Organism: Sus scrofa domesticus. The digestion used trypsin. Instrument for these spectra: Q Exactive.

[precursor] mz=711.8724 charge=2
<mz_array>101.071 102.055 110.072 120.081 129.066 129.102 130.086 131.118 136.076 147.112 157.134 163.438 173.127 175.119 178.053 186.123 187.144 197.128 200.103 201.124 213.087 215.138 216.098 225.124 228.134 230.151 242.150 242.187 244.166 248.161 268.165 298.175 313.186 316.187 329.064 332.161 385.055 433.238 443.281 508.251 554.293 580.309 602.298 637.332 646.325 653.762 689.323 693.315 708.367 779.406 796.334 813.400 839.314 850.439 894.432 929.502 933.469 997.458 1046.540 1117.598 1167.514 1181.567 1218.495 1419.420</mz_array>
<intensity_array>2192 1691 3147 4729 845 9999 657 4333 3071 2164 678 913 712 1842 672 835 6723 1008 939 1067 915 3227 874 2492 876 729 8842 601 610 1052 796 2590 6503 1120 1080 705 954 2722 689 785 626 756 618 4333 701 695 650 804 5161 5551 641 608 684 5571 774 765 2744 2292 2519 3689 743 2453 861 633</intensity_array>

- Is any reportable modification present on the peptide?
  Modified: yes (oxidation on M5).

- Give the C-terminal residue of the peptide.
  It is lysine (K).

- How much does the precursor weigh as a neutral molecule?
  1421.730 Da. Working: subtract the proton mass 1.00728 from the m/z, then multiply by 2.

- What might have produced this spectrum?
  #1 IQALM(+15.99)AAAGFGQTK (prob. 0.99)

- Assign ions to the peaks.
  101.071	imm Q
120.081	imm F
129.066	internal-AG
129.102	y1-H2O+
130.086	y1-NH3+
147.112	y1+
200.103	internal-QA
225.124	b2-NH3+
230.151	y2-H2O+
242.150	b2+
248.161	y2+
313.186	b3+
332.161	internal-ALM(+15.99)
433.238	y4+
580.309	y5+
637.332	y6+
646.325	y13-H2O++
708.367	y7+
779.406	y8+
850.439	y9+
1117.598	y12-CH4SO+